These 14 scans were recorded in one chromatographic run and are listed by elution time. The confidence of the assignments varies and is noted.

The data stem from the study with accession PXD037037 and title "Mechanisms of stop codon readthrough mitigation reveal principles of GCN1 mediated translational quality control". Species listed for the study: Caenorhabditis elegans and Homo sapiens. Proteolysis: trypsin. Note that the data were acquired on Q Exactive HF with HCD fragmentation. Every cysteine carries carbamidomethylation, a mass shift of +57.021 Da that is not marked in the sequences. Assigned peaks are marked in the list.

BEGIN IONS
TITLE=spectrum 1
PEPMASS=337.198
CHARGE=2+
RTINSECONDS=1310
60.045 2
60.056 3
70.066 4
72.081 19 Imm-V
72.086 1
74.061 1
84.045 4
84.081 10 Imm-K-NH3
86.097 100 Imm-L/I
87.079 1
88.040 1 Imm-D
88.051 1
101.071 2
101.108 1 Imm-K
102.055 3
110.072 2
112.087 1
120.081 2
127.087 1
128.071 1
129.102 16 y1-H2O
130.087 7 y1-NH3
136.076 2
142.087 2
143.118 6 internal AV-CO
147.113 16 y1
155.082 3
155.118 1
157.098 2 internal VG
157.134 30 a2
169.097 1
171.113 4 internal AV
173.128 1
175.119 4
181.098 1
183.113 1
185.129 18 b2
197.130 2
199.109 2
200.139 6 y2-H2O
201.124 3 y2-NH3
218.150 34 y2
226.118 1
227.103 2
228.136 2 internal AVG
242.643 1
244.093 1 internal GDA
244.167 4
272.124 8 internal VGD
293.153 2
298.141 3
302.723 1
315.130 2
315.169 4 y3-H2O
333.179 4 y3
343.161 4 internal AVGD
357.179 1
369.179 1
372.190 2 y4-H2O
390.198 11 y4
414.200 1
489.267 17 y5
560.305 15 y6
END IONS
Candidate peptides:
#1 LAVGDAK - 0.95
Theoretical neutral mass: 672.3806 Da; Organism: Caenorhabditis elegans; Observed mass: 672.381 Da

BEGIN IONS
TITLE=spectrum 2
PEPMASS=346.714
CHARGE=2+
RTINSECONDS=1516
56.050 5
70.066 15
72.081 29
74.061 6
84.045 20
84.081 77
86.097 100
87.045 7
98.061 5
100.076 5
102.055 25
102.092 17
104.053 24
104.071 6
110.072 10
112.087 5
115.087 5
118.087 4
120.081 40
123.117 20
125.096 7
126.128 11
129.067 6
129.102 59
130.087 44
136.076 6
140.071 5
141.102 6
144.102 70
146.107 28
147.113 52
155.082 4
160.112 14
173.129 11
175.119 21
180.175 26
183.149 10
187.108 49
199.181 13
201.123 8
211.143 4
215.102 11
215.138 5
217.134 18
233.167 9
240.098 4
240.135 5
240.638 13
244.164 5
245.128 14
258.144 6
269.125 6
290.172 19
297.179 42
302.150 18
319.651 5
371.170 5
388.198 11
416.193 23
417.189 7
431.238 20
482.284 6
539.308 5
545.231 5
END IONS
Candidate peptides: unassigned
Observed mass: 691.413 Da

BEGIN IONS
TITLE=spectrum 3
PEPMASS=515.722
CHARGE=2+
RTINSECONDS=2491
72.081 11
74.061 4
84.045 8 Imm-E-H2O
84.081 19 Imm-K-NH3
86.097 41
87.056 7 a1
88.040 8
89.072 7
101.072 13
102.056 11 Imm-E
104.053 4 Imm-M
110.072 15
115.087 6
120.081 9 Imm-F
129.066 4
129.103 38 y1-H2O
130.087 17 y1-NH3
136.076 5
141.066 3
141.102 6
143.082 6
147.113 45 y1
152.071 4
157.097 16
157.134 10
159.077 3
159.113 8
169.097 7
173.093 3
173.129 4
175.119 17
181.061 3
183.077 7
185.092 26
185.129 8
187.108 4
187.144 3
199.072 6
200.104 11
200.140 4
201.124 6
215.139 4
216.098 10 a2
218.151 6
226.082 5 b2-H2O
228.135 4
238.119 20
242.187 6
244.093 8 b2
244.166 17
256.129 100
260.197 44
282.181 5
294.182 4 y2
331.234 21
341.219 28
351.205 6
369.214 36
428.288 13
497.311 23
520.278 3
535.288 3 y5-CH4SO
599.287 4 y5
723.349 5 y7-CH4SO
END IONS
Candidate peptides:
#1 NEGMSAM[+15.9949]FK - 0.80
#2 NEGM[+15.9949]SAMFK - 0.05
Too few site-determining ions to place the modification firmly.
Observed mass: 1029.429 Da

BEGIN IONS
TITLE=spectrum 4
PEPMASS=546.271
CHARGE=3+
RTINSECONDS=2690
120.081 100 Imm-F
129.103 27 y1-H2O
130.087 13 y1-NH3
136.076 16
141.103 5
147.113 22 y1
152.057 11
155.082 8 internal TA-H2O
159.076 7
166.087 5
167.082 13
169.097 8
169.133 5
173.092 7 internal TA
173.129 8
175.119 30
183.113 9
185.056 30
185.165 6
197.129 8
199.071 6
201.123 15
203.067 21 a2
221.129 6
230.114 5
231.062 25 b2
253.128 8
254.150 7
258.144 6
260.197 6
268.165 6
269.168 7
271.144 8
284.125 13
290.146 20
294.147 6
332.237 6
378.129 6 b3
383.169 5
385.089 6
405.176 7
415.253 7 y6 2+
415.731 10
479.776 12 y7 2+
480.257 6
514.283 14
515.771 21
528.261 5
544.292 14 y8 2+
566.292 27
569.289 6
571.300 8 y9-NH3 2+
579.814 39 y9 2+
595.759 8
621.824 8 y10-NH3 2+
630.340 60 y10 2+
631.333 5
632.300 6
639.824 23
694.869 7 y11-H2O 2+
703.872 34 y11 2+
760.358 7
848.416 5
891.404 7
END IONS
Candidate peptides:
#1 DDFTAEEREQIRK - 0.98
Theoretical neutral mass: 1635.7853 Da; Organism: Caenorhabditis elegans; Observed mass: 1635.791 Da

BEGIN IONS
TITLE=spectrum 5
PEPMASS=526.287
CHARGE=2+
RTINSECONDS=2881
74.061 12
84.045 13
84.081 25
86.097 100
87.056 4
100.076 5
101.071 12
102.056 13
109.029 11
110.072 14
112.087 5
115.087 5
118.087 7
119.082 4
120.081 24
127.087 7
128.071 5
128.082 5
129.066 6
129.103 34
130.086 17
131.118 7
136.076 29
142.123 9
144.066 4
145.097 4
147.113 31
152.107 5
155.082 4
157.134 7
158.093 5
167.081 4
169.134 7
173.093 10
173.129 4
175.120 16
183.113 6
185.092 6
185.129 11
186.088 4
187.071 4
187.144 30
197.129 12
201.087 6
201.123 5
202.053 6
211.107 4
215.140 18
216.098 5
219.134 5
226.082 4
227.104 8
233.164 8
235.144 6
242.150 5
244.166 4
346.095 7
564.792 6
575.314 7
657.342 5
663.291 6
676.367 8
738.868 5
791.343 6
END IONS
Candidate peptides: none found
Observed mass: 1050.559 Da

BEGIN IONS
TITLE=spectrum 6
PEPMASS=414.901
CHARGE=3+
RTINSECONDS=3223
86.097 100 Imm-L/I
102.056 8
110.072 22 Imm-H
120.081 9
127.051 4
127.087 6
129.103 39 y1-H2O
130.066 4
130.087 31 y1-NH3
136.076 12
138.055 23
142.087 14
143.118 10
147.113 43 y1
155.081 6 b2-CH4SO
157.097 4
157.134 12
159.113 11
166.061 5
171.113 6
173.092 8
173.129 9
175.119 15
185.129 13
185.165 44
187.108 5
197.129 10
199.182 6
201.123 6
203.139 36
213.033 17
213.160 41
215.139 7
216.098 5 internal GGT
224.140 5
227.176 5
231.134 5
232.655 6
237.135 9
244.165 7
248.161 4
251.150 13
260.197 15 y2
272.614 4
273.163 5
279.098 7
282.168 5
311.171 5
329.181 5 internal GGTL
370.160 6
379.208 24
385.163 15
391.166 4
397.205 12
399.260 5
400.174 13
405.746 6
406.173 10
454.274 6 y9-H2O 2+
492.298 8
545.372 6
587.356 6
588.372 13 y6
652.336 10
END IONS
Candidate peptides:
#1 AM[+15.9949]VHTVGGTLLK - 0.90
Theoretical neutral mass: 1241.6802 Da; Organism: Caenorhabditis elegans; Observed mass: 1241.681 Da

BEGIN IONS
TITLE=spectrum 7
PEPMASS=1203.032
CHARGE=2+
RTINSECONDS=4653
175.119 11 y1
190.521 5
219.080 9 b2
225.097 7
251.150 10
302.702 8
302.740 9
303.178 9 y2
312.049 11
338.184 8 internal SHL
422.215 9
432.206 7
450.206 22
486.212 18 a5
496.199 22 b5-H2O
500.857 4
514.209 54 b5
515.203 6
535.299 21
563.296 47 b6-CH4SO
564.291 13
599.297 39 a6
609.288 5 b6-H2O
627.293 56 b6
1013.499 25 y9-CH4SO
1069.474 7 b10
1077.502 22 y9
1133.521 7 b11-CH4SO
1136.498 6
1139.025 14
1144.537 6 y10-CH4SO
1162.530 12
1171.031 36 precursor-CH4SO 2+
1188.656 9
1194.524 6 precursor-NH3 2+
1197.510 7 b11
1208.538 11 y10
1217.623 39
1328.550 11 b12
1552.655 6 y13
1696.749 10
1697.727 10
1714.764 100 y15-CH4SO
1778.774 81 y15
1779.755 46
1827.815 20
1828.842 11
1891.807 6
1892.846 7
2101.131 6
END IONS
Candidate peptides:
#1 M[+15.9949]AASHLPESEQMPSLNSM[+15.9949]EQR - 0.90
Theoretical neutral mass: 2404.0457 Da; Organism: Caenorhabditis elegans; Observed mass: 2404.049 Da

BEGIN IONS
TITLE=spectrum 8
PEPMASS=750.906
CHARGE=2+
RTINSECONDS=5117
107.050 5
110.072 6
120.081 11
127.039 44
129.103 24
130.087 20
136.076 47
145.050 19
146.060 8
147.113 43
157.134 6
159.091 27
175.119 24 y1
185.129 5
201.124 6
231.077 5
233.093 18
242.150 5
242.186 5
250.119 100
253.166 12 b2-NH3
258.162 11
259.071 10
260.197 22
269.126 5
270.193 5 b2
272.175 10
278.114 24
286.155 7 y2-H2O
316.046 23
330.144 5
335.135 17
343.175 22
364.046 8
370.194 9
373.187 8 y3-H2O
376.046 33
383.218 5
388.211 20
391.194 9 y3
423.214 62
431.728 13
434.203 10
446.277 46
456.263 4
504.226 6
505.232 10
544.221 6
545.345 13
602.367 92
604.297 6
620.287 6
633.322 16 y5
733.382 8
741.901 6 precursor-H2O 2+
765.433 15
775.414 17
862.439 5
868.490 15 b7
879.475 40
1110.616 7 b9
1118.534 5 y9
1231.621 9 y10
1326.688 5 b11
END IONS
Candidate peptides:
#1 IRLLQEDLESER - 0.90
Theoretical neutral mass: 1499.7944 Da; Organism: Caenorhabditis elegans; Observed mass: 1499.797 Da

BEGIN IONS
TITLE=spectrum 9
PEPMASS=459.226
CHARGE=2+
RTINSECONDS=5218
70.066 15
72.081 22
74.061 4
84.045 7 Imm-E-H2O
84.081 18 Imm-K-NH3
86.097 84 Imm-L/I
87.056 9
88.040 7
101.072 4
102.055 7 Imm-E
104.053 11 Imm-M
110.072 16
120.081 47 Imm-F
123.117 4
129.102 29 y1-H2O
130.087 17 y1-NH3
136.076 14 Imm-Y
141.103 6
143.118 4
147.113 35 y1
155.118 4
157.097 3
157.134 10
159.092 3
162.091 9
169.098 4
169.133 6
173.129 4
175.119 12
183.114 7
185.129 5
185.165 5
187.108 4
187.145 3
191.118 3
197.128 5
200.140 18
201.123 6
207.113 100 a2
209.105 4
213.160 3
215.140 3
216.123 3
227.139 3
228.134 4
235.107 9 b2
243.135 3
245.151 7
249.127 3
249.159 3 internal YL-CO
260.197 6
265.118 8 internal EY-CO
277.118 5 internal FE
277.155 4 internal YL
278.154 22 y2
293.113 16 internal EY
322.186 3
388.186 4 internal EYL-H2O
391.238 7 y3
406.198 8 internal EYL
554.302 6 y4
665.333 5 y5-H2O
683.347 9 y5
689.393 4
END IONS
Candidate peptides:
#1 SFEYLMK - 0.98
Theoretical neutral mass: 916.4364 Da; Organism: Caenorhabditis elegans; Observed mass: 916.437 Da

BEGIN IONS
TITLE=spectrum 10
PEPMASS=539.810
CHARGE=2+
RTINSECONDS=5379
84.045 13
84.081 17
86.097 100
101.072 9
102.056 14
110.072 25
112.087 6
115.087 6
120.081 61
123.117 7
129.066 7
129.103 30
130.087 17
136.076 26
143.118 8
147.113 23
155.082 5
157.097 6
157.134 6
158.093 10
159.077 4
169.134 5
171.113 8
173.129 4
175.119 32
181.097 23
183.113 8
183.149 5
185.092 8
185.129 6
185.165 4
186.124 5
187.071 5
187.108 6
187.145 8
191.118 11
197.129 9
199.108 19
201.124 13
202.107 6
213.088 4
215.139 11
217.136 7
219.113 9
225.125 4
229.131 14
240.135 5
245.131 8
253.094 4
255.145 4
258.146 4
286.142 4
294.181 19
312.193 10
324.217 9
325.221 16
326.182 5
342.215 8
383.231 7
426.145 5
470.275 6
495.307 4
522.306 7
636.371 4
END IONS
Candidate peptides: not identified
Observed mass: 1077.605 Da

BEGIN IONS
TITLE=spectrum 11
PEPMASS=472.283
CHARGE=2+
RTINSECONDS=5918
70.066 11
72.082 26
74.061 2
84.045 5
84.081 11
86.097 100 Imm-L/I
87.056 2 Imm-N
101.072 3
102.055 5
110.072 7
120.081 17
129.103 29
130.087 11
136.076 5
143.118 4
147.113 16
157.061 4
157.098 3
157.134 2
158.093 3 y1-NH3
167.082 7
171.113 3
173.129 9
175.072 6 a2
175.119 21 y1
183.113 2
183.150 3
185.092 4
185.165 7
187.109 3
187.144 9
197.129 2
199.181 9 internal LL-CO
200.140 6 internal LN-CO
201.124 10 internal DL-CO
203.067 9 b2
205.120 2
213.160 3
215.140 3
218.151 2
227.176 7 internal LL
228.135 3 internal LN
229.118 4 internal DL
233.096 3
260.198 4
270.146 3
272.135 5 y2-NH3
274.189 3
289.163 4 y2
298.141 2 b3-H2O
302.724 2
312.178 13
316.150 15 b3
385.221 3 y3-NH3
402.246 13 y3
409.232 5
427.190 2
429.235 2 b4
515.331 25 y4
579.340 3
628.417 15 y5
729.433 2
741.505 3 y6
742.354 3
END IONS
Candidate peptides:
#1 SDLLILNR - 0.90
Theoretical neutral mass: 942.5498 Da; Organism: Caenorhabditis elegans; Observed mass: 942.551 Da

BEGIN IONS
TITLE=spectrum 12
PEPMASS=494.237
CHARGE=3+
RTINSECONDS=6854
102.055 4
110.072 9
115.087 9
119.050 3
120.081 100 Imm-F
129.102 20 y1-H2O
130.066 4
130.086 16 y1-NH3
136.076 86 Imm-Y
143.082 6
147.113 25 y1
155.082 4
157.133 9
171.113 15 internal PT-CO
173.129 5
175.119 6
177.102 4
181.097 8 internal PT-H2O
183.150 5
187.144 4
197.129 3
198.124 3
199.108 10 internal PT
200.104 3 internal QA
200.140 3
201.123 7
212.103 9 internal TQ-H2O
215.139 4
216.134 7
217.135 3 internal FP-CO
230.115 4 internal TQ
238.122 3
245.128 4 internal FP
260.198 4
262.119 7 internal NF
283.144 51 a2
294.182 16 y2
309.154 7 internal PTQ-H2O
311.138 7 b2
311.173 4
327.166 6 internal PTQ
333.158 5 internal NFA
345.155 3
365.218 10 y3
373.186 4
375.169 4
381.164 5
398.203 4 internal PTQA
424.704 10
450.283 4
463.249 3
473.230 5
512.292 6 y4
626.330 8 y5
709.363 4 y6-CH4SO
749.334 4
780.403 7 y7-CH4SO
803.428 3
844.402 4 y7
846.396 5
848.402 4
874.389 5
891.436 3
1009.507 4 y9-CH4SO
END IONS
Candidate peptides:
#1 YFPTQAM[+15.9949]NFAFK - 0.99
Theoretical neutral mass: 1479.6857 Da; Observed mass: 1479.689 Da

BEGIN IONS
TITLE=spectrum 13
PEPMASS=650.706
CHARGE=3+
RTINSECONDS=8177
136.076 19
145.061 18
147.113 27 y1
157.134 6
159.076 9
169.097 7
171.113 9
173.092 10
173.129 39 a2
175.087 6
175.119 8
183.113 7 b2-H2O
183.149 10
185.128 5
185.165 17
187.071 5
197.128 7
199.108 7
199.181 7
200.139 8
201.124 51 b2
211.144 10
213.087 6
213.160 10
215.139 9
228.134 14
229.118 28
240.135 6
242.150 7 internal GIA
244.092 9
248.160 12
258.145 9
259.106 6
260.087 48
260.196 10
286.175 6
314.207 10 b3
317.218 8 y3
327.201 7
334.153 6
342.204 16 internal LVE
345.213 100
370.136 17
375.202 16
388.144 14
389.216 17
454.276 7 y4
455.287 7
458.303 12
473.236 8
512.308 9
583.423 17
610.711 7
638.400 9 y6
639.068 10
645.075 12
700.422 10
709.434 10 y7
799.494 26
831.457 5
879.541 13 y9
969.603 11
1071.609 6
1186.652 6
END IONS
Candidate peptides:
#1 TVLVEGTSGNLGIALAHIGK - 0.90
Theoretical neutral mass: 1949.0946 Da; Organism: Caenorhabditis elegans; Observed mass: 1949.096 Da

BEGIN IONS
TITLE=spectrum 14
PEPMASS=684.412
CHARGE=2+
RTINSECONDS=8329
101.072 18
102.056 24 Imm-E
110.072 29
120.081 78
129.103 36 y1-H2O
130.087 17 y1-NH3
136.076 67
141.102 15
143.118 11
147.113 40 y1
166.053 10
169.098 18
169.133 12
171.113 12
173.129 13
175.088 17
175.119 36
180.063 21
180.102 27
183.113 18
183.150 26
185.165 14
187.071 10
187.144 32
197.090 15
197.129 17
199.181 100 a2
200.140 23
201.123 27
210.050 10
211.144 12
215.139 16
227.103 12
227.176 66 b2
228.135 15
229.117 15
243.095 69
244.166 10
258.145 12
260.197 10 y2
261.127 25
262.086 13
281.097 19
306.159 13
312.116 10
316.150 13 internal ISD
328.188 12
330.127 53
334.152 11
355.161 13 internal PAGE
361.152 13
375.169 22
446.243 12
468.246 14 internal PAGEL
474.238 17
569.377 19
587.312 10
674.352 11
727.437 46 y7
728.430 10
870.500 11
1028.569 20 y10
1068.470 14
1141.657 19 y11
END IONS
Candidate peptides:
#1 IIISDVPAGELLK - 0.80
#2 something else - 0.20
Observed mass: 1366.809 Da